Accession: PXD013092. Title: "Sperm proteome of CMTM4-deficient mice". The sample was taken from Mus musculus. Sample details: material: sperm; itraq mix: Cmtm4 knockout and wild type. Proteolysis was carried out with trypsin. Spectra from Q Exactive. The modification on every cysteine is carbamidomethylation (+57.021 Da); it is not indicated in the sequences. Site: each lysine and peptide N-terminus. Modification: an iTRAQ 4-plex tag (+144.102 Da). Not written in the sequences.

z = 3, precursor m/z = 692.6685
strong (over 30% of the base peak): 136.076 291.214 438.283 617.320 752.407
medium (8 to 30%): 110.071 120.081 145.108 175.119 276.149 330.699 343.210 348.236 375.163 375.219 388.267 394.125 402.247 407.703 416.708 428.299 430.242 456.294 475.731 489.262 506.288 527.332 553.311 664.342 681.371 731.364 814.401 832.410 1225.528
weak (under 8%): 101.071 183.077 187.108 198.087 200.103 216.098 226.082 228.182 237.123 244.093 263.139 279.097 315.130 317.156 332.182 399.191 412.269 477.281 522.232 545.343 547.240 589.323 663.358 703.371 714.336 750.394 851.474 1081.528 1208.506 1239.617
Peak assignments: y1 +K (291.21), y2 +F (438.28), y3 +D (553.31), y4 +Q (681.37), y5 +A (752.41), y6 +V (851.47), y8 +DD (1081.53), b1 +M (276.15), b2 +V (375.22), b3 +N (489.26), b4 +Q (617.32), b5 +N (731.36), b6 +T (832.41), b9 +YDD (1225.53), y4-H2O (663.36), y4-NH3 (664.34), y4-H2O(2+) (332.18), b5-NH3 (714.34), b6-H2O (814.40), b9-NH3 (1208.51), a4 (589.32), a5 (703.37), internal NT-H2O (198.09), internal AQ (200.10), internal NT (216.10), internal QD (244.09), internal YD (279.10), internal AQD (315.13), internal YDD (394.13), immonium Q (101.07), immonium F (120.08), immonium Y (136.08), tag ion (145.11)
First choice: MVNQNTYDDVAQDFK [high, 99%]
Mods: only the fixed ones | Chemical formula: C84[13C]6H138N22[15N]2O30S | Monoisotopic mass: 2074.9873 Da | Precursor mass error: -1.8 ppm | Share of listed intensity explained: 66% | Bond coverage: 13 of 14 | Source protein: Dynein axonemal intermediate chain 1 (Dnai1, Q8C0M8) | Residues: 290-304 | Protein's organism: Mus musculus | Measured neutral mass: 2074.984 Da